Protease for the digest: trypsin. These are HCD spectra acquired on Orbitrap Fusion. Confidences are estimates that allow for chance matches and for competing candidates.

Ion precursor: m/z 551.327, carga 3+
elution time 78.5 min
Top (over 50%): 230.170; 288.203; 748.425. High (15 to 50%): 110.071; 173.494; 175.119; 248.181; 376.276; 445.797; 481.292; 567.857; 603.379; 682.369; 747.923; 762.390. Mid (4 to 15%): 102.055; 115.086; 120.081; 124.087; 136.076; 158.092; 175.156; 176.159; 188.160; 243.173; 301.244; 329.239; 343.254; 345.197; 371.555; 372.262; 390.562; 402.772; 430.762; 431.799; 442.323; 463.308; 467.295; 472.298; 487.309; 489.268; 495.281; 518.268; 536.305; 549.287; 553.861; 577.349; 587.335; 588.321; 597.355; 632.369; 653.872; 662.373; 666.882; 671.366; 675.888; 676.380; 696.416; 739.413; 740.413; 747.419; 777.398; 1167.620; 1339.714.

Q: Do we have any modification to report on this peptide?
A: The answer is yes: a TMT 6/10/11-plex tag on the N-terminus and a TMT 6/10/11-plex tag on K3.

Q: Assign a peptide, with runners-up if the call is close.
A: [+229.1629]-VGK[+229.1629]FPFAANSR [0.99]

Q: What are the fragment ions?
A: 175.119 [y1] | 518.268 [y5] | 762.390 [y7] | 662.373 [y10 2+] | 329.239 [b1] | 372.262 [b3 2+] | 445.797 [b4 2+] | 567.857 [b6 2+] | 603.379 [b7 2+] | 158.092 [y1-NH3] | 301.244 [a1] | 120.081 [F immonium] | 230.170 [cleaved tag]

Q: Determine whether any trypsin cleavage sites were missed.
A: 1, after K3.

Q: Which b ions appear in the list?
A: b1, b3, b4, b6 and b7.